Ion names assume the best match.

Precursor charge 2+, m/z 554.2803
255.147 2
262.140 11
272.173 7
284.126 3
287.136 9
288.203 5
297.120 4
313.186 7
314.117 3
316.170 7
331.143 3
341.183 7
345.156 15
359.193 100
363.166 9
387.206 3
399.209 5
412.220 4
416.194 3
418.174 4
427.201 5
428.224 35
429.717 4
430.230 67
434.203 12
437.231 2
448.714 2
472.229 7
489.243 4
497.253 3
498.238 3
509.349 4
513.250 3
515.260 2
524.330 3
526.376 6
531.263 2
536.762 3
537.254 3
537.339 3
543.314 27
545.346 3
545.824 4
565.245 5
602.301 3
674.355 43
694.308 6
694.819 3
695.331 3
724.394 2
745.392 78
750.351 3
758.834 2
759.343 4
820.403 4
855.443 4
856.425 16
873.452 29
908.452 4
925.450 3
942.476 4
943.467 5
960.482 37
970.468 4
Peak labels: 262.140 (y2 +DK), 359.193 (y3 +P), 430.230 (y4 +A), 543.314 (y5 +I), 674.355 (y6 +M), 745.392 (y7 +A), 873.452 (y8 +Q), 437.231 (y8++), 960.482 (y9 +S), 363.166 (b3 +FSQ), 434.203 (b4 +A), 565.245 (b5 +M), 341.183 (y3-H2O), 412.220 (y4-H2O), 855.443 (y8-H2O), 856.425 (y8-NH3), 428.224 (y8-H2O++), 942.476 (y9-H2O), 472.229 (y9-NH3++), 345.156 (b3-H2O), 416.194 (b4-H2O), 284.126 (internal APD), 287.136 (internal SQA), 316.170 (internal AMI), 331.143 (internal QAM), 387.206 (internal AMIA), 418.174 (internal SQAM)
Top candidate: FSQAMIAPDK - very strong
Modified residues: none | Elemental formula: C49H78N12O15S | Monoisotopic mass: 1106.5430 Da | Precursor error: +2.7 ppm | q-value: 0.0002 | Taxon: Myxococcus xanthus | Measured neutral mass: 1106.546 Da | Termini: one end was not made by the enzyme

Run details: Organism(s): Myxococcus xanthus DK 1622. Proteins were digested with trypsin. The instrument in this experiment was Orbitrap Exploris 480; ions were fragmented by HCD.